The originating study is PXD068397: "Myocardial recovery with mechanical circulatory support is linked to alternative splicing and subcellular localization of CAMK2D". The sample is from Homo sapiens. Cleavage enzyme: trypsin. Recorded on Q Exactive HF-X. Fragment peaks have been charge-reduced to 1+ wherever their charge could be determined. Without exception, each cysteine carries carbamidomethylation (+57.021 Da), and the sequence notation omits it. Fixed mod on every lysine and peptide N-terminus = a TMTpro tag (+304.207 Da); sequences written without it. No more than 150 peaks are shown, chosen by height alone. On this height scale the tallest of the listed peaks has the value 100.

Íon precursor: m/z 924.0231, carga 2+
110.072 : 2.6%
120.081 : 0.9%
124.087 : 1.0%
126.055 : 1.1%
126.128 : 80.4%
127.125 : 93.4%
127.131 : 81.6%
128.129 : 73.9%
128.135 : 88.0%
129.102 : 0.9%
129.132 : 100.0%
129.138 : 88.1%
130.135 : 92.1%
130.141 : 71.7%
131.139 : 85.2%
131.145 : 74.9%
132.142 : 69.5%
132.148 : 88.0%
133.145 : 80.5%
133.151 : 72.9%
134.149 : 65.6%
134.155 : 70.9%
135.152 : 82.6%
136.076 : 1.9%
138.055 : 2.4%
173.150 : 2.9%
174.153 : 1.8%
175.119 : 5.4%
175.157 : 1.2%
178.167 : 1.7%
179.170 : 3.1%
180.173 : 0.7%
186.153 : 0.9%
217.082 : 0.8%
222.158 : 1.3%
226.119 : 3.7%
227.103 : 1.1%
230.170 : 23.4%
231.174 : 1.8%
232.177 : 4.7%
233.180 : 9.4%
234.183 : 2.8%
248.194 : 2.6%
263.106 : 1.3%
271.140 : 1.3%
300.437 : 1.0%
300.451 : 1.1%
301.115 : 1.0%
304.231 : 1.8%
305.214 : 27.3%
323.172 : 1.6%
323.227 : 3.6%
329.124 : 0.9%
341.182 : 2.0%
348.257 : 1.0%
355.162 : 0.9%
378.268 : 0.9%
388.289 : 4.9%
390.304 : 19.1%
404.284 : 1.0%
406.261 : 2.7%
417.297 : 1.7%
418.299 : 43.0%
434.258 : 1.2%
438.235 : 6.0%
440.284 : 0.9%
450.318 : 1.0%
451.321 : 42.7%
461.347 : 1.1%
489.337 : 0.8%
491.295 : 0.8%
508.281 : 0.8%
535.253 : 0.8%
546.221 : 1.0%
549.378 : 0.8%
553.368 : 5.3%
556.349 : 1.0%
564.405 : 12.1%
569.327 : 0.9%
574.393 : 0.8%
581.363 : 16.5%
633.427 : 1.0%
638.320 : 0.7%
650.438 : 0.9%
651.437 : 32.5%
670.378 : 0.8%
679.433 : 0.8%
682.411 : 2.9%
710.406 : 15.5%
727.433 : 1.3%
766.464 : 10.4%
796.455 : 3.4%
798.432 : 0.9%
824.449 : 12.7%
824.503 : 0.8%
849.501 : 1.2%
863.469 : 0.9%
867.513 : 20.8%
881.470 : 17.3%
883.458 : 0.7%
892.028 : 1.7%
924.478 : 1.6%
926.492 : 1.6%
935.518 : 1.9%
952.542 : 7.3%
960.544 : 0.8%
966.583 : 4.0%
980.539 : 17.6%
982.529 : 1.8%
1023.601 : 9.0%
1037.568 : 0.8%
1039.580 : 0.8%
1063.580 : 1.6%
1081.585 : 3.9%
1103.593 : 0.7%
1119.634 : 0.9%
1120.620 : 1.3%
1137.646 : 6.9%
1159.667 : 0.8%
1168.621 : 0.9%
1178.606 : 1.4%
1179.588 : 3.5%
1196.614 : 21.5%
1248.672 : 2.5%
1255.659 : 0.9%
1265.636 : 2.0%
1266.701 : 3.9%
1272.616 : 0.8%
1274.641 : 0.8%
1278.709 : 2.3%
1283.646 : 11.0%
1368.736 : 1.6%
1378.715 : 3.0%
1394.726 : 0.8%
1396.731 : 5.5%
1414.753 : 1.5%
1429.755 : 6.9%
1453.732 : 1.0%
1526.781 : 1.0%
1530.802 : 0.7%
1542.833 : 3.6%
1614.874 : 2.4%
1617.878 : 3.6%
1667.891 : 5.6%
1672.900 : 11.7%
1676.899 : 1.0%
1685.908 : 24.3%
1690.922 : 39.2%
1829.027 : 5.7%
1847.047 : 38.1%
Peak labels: y1 +K = 451.321, y2 +L = 564.405, y3 +S = 651.437, y4 +D = 766.464, y5 +T = 867.513, y5++ = 434.258, y6 +V = 966.583, y7 +G = 1023.601, y8 +N = 1137.646, y8++ = 569.327, y10 +YE = 1429.755, b1 +L = 418.299, b2 +Y = 581.363, b3 +E = 710.406, b4 +N = 824.449, b5 +G = 881.470, b6 +V = 980.539, b7 +T = 1081.585, b8 +D = 1196.614, b9 +S = 1283.646, b10 +L = 1396.731, y3-H2O = 633.427, y5-H2O = 849.501, y8-H2O = 1119.634, y8-NH3 = 1120.620, y9-H2O = 1248.672, b7-H2O = 1063.580, b8-H2O = 1178.606, b8-NH3 = 1179.588, b9-H2O = 1265.636, b10-H2O = 1378.715, a1 = 390.304, a2 = 553.368, a3 = 682.411, a4 = 796.455, a6 = 952.542, a8 = 1168.621, a9 = 1255.659, a10 = 1368.736, precursor = 1847.047, internal TD = 217.082, internal NGV = 271.140, internal ENG = 301.115, Imm-Y = 136.076, intact tag = 305.214, reporter = 126.128, reporter = 127.125, reporter = 127.131, reporter = 128.129, reporter = 128.135, reporter = 129.132, reporter = 129.138, reporter = 130.135, reporter = 130.141, reporter = 131.139, reporter = 131.145, reporter = 132.142, reporter = 132.148, reporter = 133.145, reporter = 133.151, reporter = 134.149, reporter = 134.155, reporter = 135.152
What it could be:
  LYENGVTDSLK (prob. 99%)
Mods: only the fixed ones
Elemental formula: C70[13C]14H137N15[15N]4O26
Calculated monoisotopic mass: 1846.0333 Da
Cleavages seen: 10 of 10
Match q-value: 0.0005
From protein: Cytochrome P450 20A1 (CYP20A1, Q6UW02)
Taxon: Homo sapiens
Measured neutral mass: 1846.032 Da
Order not shown by the fragments: none